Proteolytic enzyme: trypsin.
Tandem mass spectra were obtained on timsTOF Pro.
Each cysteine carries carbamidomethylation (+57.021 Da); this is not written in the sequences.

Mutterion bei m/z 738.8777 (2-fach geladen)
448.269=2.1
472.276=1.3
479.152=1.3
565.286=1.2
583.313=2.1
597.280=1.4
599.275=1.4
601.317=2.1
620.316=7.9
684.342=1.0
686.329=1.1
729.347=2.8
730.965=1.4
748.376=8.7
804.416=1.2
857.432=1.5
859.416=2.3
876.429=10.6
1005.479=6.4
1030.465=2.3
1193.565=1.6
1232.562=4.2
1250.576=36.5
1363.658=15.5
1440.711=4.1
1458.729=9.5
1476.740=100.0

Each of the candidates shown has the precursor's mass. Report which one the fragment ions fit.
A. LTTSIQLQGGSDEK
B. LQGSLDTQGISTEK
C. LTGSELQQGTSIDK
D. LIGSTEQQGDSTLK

The answer is D, LIGSTEQQGDSTLK. b and y ions with a match: 1 for A, 1 for B, 6 for C and 12 for D.

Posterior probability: 0.99
Identified fragments: 448.269 y4, 472.276 b5, 583.313 b6-H2O, 597.280 y11 2+, 601.317 b6, 620.316 y6, 748.376 y7, 857.432 b8, 859.416 y8-NH3, 876.429 y8, 1005.479 y9, 1193.565 y11, 1232.562 y12-H2O, 1250.576 y12, 1363.658 y13, 1476.740 parent